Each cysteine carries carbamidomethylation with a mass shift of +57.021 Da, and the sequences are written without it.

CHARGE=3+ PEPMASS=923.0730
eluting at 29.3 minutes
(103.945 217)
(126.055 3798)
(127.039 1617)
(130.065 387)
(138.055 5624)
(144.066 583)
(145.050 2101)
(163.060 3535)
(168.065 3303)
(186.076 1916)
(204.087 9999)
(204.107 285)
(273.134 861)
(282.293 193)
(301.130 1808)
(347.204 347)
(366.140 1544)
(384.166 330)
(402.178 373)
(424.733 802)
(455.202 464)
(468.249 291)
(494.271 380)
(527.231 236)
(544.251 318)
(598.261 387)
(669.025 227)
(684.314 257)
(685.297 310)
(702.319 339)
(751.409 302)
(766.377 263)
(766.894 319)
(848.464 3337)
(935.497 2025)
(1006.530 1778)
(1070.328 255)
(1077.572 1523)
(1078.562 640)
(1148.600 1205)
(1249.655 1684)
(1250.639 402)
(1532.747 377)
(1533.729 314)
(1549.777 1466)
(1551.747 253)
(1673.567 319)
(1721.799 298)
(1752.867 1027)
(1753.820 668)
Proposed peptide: N[+1216.4229]WTAAASPSAVFATR isolated at M+1 (confidence 0.90)
Mods: an N-glycan of composition HexNAc2Hex5 on N1
Calculated monoisotopic mass: 2765.1914 Da
Bond coverage: 9 of 14
Protein match: Selenoprotein N (SELENON, Q9NZV5)
Location: 190-204
Order taken from the database: N1-W2, S9-V11, A13-R15
What each peak is: ox HexNAc = 204.087 | ox HexNAc fragment = 138.055 | y8 = 848.464 | ox HexNAc-2H2O = 168.065 | y9 = 935.497 | ox HexNAc-H2O = 186.076 | b2 = 301.130 | y10 = 1006.530 | y13 = 1249.655 | ox HexHexNAc = 366.140 | y11 = 1077.572 | Y0 = 1549.777 | y12 = 1148.600 | Y1 = 1752.867 | a2 = 273.134 | y8++ = 424.733 | ox HexNAc fragment = 144.066 | b4-H2O = 455.202 | b6-NH3 = 598.261 | y4 = 494.271 | b3 = 402.178 | y3 = 347.204 | b7 = 702.319 | b3-H2O = 384.166 | b5 = 544.251 | b7-NH3 = 685.297 | y7 = 751.409 | y9++ = 468.249 | b7-H2O = 684.314 | b5-NH3 = 527.231

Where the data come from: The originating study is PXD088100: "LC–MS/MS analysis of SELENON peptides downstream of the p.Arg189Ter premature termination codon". This one is from Homo sapiens. The study tests whether the SELENON p.Arg189Ter nonsense variant undergoes translational readthrough by looking for peptides downstream of the premature stop codon. HEK293 cells expressing wild-type or R189* SELENON, grown with sodium selenite, were analysed as whole-cell lysates and as FLAG immunoprecipitates, one run each. The sample: strain: HEK293; material: cultured cells; genotype: expressing wild-type SELENON (FLAG-tagged); treatment: sodium selenite; dose: 1 µM; extract: whole-cell lysate, gel-separated. Proteolysis was carried out with trypsin. Note that the data were acquired on Q Exactive with HCD fragmentation.